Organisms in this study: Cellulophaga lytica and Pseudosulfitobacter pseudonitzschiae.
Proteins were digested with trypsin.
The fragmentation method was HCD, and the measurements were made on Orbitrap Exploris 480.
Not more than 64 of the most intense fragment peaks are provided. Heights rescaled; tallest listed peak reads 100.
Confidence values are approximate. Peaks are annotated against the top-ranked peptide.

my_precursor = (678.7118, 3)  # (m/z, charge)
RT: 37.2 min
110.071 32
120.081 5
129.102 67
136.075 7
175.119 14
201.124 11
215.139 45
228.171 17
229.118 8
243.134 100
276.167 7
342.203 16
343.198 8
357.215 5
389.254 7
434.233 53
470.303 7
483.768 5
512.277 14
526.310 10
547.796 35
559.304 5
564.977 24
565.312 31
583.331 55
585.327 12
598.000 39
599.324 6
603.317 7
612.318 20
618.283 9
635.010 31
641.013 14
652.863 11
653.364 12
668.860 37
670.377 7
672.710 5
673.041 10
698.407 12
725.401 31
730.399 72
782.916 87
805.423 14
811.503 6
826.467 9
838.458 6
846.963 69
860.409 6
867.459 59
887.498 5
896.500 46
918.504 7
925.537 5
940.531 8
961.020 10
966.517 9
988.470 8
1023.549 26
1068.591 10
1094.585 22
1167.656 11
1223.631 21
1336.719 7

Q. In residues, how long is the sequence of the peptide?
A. Peptide length = 18 residues.

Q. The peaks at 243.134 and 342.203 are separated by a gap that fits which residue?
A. Observed 99.069, residue mass 99.068, matched to valine (V).

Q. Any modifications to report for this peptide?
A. No, nothing to report.

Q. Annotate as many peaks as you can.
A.
110.071  H immonium
120.081  F immonium
175.119  y1
201.124  internal EV-CO
215.139  a2
228.171  internal VK
229.118  internal EV
243.134  b2
276.167  y2
342.203  b3
343.198  internal VKD
357.215  internal EVK
389.254  y3
434.233  y7^2
483.768  y8^2
512.277  y9^2
526.310  y4
547.796  y10^2
564.977  y15^3
565.312  y15^3 M+1
583.331  y5
585.327  b5
598.000  y16^3
603.317  y11-H2O^2
612.318  y11^2
641.013  y17^3
652.863  b12^2
653.364  b12^2 M+1
668.860  y12^2
672.710  p-H2O^3
673.041  p-H2O^3 M+1
698.407  b6
725.401  y13^2
730.399  y6
782.916  y14^2
838.458  y15-NH3^2
846.963  y15^2
867.459  y7
887.498  y16-H2O^2
896.500  y16^2
940.531  b8
961.020  y17^2
1023.549  y9
1068.591  b10
1094.585  y10
1167.656  b11
1223.631  y11
1336.719  y12

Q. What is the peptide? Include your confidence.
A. IEVKDLLEAGVHFGHLTR
Conf.: secure, 99%
Lower-ranked matches: none